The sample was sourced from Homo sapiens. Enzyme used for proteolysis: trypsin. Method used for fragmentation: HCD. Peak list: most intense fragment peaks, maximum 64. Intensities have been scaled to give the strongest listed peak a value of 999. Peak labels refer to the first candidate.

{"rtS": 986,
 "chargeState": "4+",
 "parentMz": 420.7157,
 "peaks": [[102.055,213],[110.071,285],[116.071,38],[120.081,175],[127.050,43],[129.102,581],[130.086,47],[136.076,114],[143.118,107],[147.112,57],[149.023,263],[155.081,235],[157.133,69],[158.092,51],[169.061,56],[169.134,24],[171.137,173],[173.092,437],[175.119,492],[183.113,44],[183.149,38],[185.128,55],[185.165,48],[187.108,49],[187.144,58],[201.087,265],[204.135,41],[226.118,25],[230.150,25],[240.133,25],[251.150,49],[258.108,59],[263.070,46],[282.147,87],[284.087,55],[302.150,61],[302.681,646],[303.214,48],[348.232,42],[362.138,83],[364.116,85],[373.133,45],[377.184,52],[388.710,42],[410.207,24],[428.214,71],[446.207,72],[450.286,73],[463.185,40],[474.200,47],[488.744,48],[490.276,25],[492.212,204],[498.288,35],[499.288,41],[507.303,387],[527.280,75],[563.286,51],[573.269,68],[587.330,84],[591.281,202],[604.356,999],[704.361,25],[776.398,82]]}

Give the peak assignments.
imm E at 102.06, imm F at 120.08, int(PG) at 155.08, int(IA-CO) at 157.13, y1-NH3 at 158.09, int(AE-CO) at 173.09, y1 at 175.12, int(IA) at 185.13, int(AE) at 201.09, b2 at 230.15, int(AEG) at 258.11, int(M[Oxidation]D) at 263.07, int(PGF) at 302.15, y5²⁺ at 302.68, y2 at 303.21, int(M[Oxidation]DV) at 362.14, int(TM[Oxidation]D) at 364.12, int(AEGD) at 373.13, b3 at 377.18, y7²⁺ at 388.71, b4-CH4SO at 428.21, y3 at 450.29, int(TM[Oxidation]DV) at 463.19, b4-H2O at 474.20, y9²⁺ at 488.74, y4-NH3 at 490.28, b4 at 492.21, y4 at 507.30, b5-CH4SO at 527.28, a5 at 563.29, b5-H2O at 573.27, y5-NH3 at 587.33, b5 at 591.28, y5 at 604.36, b6 at 704.36, y7 at 776.40

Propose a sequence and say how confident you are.
KTM[Oxidation]DVIAEGDPGFKR 0.99

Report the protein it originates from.
Protein FAM114A2 (FAM114A2, Q9NRY5), residues 183 to 197.